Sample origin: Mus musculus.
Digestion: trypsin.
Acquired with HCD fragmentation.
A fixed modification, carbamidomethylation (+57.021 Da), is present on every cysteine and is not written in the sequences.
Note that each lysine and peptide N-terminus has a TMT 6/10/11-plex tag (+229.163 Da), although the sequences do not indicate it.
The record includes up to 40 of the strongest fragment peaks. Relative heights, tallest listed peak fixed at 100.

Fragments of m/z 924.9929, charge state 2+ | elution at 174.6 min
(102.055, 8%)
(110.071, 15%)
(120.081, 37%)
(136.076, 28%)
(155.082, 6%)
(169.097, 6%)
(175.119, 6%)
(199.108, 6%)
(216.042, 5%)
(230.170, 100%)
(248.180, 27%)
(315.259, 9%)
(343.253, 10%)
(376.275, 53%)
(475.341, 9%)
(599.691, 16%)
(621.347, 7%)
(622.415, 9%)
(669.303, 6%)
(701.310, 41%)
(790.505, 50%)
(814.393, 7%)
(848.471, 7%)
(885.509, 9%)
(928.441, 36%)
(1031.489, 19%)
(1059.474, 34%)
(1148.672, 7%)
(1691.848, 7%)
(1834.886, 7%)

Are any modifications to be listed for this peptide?
Yes. Mods: phosphorylation on Y2.

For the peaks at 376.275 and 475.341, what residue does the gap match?
Observed 99.066, residue mass 99.068, matched to valine (V).

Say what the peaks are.
376.28,y1
475.34,y2
622.42,y3
790.51,y5
1148.67,y8
343.25,b1
701.31,b3
814.39,b4
928.44,b5
1059.47,b6
315.26,a1
169.10,int. PA
120.08,Imm-F
136.08,Imm-Y
216.04,Imm-Y(ph)
230.17,whole tag

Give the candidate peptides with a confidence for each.
1. LY(ph)DLNMPAFVK: 0.99